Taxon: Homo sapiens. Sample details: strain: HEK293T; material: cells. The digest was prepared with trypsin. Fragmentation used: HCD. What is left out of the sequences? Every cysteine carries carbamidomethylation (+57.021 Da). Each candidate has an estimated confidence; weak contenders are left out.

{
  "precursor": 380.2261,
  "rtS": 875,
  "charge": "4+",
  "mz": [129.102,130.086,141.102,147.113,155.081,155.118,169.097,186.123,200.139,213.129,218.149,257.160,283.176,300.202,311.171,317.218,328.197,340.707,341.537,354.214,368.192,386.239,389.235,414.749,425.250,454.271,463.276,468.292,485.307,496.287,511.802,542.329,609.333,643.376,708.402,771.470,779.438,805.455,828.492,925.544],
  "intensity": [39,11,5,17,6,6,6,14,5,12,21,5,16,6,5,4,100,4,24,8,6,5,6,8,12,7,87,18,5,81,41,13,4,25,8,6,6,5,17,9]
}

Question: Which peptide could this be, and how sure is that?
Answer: KGAAPAPPGKTGPAVAK (very high)

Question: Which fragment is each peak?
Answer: y1-H2O (129.102) | y1-NH3 (130.086) | y1 (147.113) | internal PG (155.081) | b2-NH3 (169.097) | b2 (186.123) | y2-H2O (200.139) | b5^2+ (213.129) | y2 (218.149) | b3 (257.160) | internal PGK (283.176) | a4 (300.202) | b4-NH3 (311.171) | y3 (317.218) | b4 (328.197) | y11^3+ (341.537) | y8^2+ (386.239) | y9^2+ (414.749) | b5 (425.250) | y10-H2O^2+ (454.271) | y10^2+ (463.276) | a6 (468.292) | y5 (485.307) | b6 (496.287) | y11^2+ (511.802) | y6 (542.329) | y7 (643.376) | y8 (771.470) | y9 (828.492) | y10 (925.544)

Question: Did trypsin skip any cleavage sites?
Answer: Cleavage did not occur after K1 and K10; the total is 2.

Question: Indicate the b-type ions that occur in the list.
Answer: b2, b3, b4, b5 and b6.